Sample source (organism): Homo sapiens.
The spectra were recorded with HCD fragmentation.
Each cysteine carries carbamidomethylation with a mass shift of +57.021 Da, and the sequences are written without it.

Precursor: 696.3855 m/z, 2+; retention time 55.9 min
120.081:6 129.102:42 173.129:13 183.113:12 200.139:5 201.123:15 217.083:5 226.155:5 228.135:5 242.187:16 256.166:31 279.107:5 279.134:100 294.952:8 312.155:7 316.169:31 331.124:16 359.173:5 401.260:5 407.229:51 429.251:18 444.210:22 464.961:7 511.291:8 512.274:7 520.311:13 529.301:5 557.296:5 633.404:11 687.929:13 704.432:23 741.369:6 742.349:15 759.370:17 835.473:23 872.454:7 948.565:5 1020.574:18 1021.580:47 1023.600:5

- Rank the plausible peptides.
  ISENLMAIIKPY, probability 99%

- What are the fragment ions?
  a2 173.129; b2-H2O 183.113; int. NL-CO 200.139; b2 201.123; int. SE 217.083; int. KP 226.155; int. NL 228.135; int. IK 242.187; y2 279.134; b3-H2O 312.155; int. LMA 316.169; int. SEN 331.124; int. NLM 359.173; y3 407.229; int. LMAI 429.251; b4 444.210; y4 520.311; a5 529.301; b5 557.296; y5 633.404; y6 704.432; b7-H2O 741.369; b7-NH3 742.349; b7 759.370; y7 835.473; b8 872.454; y8 948.565

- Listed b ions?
  b2, b4, b5, b7 and b8.